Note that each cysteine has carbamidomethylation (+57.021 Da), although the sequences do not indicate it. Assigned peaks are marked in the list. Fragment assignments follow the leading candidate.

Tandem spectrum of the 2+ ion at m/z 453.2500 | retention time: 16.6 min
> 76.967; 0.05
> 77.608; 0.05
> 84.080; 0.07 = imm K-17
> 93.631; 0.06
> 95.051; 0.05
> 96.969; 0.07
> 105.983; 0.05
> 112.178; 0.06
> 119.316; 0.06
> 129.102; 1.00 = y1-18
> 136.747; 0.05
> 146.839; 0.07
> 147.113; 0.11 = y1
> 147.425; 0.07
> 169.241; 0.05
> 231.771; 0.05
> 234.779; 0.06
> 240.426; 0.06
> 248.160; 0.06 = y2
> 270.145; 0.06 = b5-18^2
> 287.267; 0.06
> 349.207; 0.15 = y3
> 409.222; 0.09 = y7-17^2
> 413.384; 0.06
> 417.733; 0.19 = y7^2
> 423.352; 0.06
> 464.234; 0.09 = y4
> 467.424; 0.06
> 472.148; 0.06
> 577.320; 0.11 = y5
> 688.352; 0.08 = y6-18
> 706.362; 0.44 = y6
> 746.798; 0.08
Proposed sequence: AKELDTTK - 0.99
Modified residues: none | Matched intensity: 67% | Bond coverage: 7 of 7 | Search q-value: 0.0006 | Precursor neutral mass: 904.485 Da | Stretches of unproven order: none

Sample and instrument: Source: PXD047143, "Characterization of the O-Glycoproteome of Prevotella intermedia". The material is from Prevotella intermedia ATCC 25611 = DSM 20706. Experimental condition: strain: ATCC 25611. Enzyme used for proteolysis: trypsin. The spectra were recorded on Orbitrap Fusion Lumos.